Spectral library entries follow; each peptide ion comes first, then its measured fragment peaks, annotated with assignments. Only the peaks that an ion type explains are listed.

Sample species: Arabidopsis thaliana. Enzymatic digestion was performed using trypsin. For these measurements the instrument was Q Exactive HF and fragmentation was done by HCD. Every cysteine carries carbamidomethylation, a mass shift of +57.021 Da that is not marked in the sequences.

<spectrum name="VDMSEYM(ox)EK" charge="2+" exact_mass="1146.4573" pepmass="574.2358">
<mz>802.328 215.103 933.370 187.108 1048.394 104.053 586.255 869.374 738.330 715.299 984.396 129.102 423.193 522.255 651.300 276.156 1030.384 359.193 467.187 415.164 784.319 258.144</mz>
<height>999 817 805 735 681 583 450 446 435 367 306 224 187 148 124 89 83 75 51 50 47 46</height>
<assignment>"y6" "b2" "y7" "a2" "y8" "M immonium" "y4" "y7-CH4SO" "y6-CH4SO" "y5" "y8-CH4SO" "y1-H2O" "y3" "y4-CH4SO" "y5-CH4SO" "y2" "y8-H2O" "y3-CH4SO" "y7++" "b4-H2O" "y6-H2O" "y2-H2O"</assignment>
</spectrum>
How sure: near certain

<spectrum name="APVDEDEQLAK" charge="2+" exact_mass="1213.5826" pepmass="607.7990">
<mz>947.432 572.280 169.097 1046.501 141.102 169.133 832.406 197.129 147.113 129.103 312.155 218.149 703.363 268.165 588.333 130.086 383.193 331.234 459.293 884.359 102.055 245.076 441.199 512.239 556.224 373.134 627.261 240.171</mz>
<height>999 929 703 613 522 401 232 216 205 173 168 157 152 129 123 114 109 108 63 61 53 49 48 47 45 27 25 24</height>
<assignment>"y8" "y10++" "b2" "y9" "a2" "internal-PV-CO" "y7" "internal-PV" "y1" "y1-H2O" "internal-PVD" "y2" "y6" "b3" "y5" "y1-NH3" "b4" "y3" "y4" "b8" "E immonium" "internal-DE" "internal-PVDE" "b5" "internal-PVDED" "internal-DEQ" "b6" "a3"</assignment>
</spectrum>
How sure: near certain

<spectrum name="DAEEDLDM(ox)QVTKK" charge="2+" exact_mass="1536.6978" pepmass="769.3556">
<mz>187.071 737.359 316.114 1093.558 376.255 159.076 750.422 259.092 129.102 147.113 865.442 676.324 1222.594 560.184 611.805 445.157 130.086 275.208 978.522 374.121 711.834 801.451 102.055 667.318 547.283 760.849 475.324 1029.558 602.797 579.800 241.081 686.421 673.272 230.150 914.531 201.087</mz>
<height>999 830 827 648 505 491 413 389 387 386 374 366 320 308 251 237 236 232 221 131 129 126 122 119 117 97 93 93 90 89 81 79 78 78 77 58</height>
<assignment>"b2" "p-CH4SO++" "b3" "y9" "y3" "a2" "y6" "internal-EE" "y1-H2O" "y1" "y7" "y11++" "y10" "b5" "y10++" "b4" "y1-NH3" "y2" "y8" "internal-EED" "y12++" "y7-CH4SO" "E immonium" "y11-H2O++" "y9++" "p-NH3++" "y4" "y9-CH4SO" "y10-H2O++" "y10-CH4SO++" "internal-EE-H2O" "y6-CH4SO" "b6" "internal-TK" "y8-CH4SO" "internal-AE"</assignment>
</spectrum>
How sure: near certain

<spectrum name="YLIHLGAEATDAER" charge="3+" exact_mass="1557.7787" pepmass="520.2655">
<mz>136.076 249.160 110.072 591.274 375.200 490.226 175.119 662.311 897.478 102.055 364.234 919.407 277.154 1032.487 768.452 585.278 791.353 527.291 296.140 901.411</mz>
<height>999 389 380 282 266 258 229 145 130 117 114 88 64 51 50 44 41 36 36 34</height>
<assignment>"Y immonium" "a2" "H immonium" "y5" "y3" "y4" "y1" "y6" "b8" "E immonium" "internal-LIH" "y9" "b2" "y10" "b7" "y11++" "y7" "b4" "y5++" "y9-H2O"</assignment>
</spectrum>
How sure: near certain

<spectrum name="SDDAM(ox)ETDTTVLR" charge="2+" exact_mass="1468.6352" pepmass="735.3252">
<mz>934.486 318.093 805.442 389.131 175.119 1081.528 704.398 589.364 703.325 288.203 536.170 1017.520 488.319 387.273 112.087 916.470 1152.551 203.066 175.072 371.119 361.137 601.212 665.213 518.158 532.257 334.106 219.080 300.082 277.086 541.265 766.246 187.072 472.168</mz>
<height>999 769 751 441 392 392 382 333 298 247 218 197 173 163 150 147 89 86 79 79 75 72 70 69 66 64 62 60 56 56 53 48 44</height>
<assignment>"y8" "b3" "y7" "b4" "y1" "y9" "y6" "y5" "p-CH4SO++" "y2" "b5" "y9-CH4SO" "y4" "y3" "R-NH3 immonium" "y8-H2O" "y10" "b2" "a2" "b4-H2O" "a4" "b6-CH4SO" "b6" "b5-H2O" "y9-H2O++" "internal-DAM(ox)" "internal-AM(ox)" "b3-H2O" "internal-M(ox)E" "y9++" "b7" "internal-DA" "b5-CH4SO"</assignment>
</spectrum>
How sure: near certain